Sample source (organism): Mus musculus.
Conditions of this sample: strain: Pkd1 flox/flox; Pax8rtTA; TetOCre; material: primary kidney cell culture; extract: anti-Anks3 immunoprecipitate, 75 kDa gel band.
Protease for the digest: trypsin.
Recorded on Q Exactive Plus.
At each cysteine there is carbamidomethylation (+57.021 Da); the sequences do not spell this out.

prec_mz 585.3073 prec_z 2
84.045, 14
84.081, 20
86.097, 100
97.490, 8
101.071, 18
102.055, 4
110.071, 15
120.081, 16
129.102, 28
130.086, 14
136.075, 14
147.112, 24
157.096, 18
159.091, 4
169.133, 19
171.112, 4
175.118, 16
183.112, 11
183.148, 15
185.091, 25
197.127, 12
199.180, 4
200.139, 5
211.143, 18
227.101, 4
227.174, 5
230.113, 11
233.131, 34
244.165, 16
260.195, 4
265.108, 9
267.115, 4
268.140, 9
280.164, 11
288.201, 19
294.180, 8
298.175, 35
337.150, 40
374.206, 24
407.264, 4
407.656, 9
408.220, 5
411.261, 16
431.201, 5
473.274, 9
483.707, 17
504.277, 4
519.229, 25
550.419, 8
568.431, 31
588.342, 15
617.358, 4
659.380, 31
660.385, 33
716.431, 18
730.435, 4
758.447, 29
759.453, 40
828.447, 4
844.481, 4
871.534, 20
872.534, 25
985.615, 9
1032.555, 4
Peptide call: M(+15.99)LQM(+15.99)VQLFK - probable
Mods: oxidation on M1 and oxidation on M4
Formula: C52H88N12O14S2
Calculated monoisotopic mass: 1168.5984 Da
Share of listed intensity explained: 29%
Bonds covered: 3 of 8
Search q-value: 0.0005
Protein match: SEC14 domain and spectrin repeat-containing protein 1 (Sestd1, Q80UK0)
Taxon: Mus musculus
Measured neutral mass: 1168.600 Da
Residues the ladder does not order: M1-Q6
Annotated peaks: 84.045 is imm. Q-NH3, 84.081 is imm. K-NH3, 86.097 is imm. L/I, 101.071 is imm. Q, 120.081 is imm. F, 129.102 is y1-H2O, 130.086 is y1-NH3, 147.112 is y1, 197.127 is b2-CH4SO, 233.131 is a2, 294.180 is y2, 407.264 is y3, 617.358 is y5-NH3